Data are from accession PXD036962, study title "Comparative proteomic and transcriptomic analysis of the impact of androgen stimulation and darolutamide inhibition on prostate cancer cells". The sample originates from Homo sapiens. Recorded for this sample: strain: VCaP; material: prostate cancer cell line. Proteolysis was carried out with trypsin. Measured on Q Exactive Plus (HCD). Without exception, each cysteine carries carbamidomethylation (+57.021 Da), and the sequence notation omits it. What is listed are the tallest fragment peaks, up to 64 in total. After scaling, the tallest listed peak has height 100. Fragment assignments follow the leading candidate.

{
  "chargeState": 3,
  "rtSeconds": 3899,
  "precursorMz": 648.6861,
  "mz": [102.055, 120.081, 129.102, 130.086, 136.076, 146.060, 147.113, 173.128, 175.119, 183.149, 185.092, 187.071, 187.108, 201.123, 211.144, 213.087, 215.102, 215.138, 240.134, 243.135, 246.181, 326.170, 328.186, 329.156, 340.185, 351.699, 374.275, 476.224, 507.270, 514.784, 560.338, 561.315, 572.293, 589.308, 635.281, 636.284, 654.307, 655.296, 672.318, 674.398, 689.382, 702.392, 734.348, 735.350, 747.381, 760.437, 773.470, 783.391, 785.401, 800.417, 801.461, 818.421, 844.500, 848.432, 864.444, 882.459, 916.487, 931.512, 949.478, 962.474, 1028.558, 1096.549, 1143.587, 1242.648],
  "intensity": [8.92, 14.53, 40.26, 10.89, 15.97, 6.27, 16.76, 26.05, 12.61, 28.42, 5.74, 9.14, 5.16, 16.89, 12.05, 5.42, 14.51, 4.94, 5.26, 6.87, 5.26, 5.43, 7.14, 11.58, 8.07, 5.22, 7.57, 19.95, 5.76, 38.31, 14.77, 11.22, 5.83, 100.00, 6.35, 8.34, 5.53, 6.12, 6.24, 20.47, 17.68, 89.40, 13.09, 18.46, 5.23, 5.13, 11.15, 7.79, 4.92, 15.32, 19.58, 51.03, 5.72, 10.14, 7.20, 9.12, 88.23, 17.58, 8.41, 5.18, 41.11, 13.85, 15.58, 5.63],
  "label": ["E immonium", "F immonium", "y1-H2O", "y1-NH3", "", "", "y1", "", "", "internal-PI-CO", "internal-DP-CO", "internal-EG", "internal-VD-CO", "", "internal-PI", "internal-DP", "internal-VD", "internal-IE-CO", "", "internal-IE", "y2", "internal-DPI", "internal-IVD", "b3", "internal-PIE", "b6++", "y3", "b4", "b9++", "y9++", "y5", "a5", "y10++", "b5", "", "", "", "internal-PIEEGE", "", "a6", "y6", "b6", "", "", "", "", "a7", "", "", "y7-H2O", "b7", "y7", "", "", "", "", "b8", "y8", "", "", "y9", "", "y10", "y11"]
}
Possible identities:
1) RGDFLIVDPIEEGEKVK	0.99
Calculated mass: 1943.0364 Da
Mass error: +0.0 ppm
Intensity explained: 79%
Bond coverage: 13 of 16
Protein match: Probable RNA-binding protein EIF1AD (EIF1AD, Q8N9N8)
Protein's organism: Homo sapiens
Neutral mass: 1943.036 Da